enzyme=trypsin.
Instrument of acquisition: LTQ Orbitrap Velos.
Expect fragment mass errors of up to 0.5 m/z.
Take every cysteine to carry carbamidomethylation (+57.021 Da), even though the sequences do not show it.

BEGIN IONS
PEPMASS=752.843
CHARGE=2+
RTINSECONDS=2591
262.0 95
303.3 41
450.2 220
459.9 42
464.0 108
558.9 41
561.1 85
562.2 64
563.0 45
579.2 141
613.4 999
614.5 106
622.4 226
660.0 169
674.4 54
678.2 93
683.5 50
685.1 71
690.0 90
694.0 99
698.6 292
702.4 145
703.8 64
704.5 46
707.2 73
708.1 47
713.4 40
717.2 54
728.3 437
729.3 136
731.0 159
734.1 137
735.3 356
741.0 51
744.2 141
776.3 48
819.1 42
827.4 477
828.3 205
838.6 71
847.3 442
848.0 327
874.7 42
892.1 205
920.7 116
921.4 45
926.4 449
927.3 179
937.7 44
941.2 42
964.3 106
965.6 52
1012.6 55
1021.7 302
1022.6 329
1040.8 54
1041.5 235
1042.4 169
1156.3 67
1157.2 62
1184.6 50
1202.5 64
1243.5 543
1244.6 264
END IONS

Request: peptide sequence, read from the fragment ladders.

The precursor's neutral mass is 1503.671 Da, given m/z 752.843 and charge 2+.

y ladder (C-terminus first), start = water + proton (19.018):
y2 303.3: +284.3 = possibly F + H, or H + M(+15.99), or K/Q + R
y3 450.2: +146.9 = F
y4 613.4: +163.2 = Y
y5 728.3: +114.9 = D
y6 827.4: +99.1 = V
y7 926.4: +99.0 = V
y8 1041.5: +115.1 = D
y9 1156.3: +114.8 = D
y10 1243.5: +87.2 = S
From the last y ion up to MH+: 261.2 = possibly C(+57.02) + T, or F + N, or M(+15.99) + N

The b-ion series, read from the N-terminus, with a start of 1.007 (one proton):
b2 262.0: +261.0 = possibly C(+57.02) + T, or F + N, or M(+15.99) + N
b? 579.2: +317.2 = possibly M + W
b? 678.2: +99.0 = V
b? 892.1: +213.9 = possibly D + V, or L/I + T
b? 1202.5: +310.4 = possibly F + Y, or M(+15.99) + Y
From the last b ion to the whole peptide (MH+, less water): 284.2 = possibly F + H, or H + M(+15.99), or K/Q + R

Partial sequence: [261.0]SDDVVDYF[284.3].

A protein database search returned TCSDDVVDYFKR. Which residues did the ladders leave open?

261.0 Da is TC(+57.02), whose residues add up to 261.078.
284.3 Da is KR, whose residues add up to 284.196.
The peptide's calculated mass is 1503.666 Da.

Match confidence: 99%
Peak identities:
303.3  y2
450.2  y3
613.4  y4
728.3  y5
827.4  y6
926.4  y7
1041.5  y8
1156.3  y9
1243.5  y10
622.4  y10^2
702.4  y11^2
262.0  b2
579.2  b5
678.2  b6
892.1  b8
1202.5  b10
561.1  b5-H2O
1184.6  b10-H2O
464.0  b4 or y7^2
614.5  y4 iso1
729.3  y5 iso1
828.3  y6 iso1
927.3  y7 iso1
1042.4  y8 iso1
1157.2  y9 iso1
1244.6  y10 iso1